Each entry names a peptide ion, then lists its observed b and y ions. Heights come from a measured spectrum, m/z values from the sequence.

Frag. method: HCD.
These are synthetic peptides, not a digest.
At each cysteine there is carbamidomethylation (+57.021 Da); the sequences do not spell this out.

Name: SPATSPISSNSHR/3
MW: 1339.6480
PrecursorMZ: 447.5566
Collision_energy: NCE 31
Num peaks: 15
175.1190 346 y1
185.0921 30 b2
256.1292 32 b3
300.6461 344 y5 2+
312.1779 45 y2
444.2089 159 b5
449.2305 192 y8 2+
492.7465 56 y9 2+
513.2528 53 y4
541.2617 43 b6
600.2849 999 y5
627.3153 277 y12 2+
654.3457 35 b7
687.3169 582 y6
800.4009 35 y7

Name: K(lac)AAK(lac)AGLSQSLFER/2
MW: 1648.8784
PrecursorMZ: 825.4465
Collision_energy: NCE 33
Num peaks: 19
175.1190 182 y1
272.1605 341 b2
304.1616 42 y2
343.1976 652 b3
451.2299 85 y3
543.3137 112 b4
564.3140 28 y4
614.3508 36 b5
651.3461 101 y5
654.3513 10 y11 2+
671.3723 8 b6
779.4046 94 y6
866.4366 327 y7
979.5208 103 y8
1036.5422 872 y9
1107.5793 999 y10
1307.6954 356 y11
1378.7325 499 y12
1449.7697 160 y13

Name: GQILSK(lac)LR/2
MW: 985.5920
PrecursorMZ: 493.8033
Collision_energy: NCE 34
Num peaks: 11
175.1190 292 y1
186.0873 854 b2
288.2030 77 y2
299.1714 150 b3
344.7213 12 y5 2+
412.2554 10 b4
488.3191 123 y3
575.3511 723 y4
688.4352 999 y5
801.5193 727 y6
812.4876 22 b7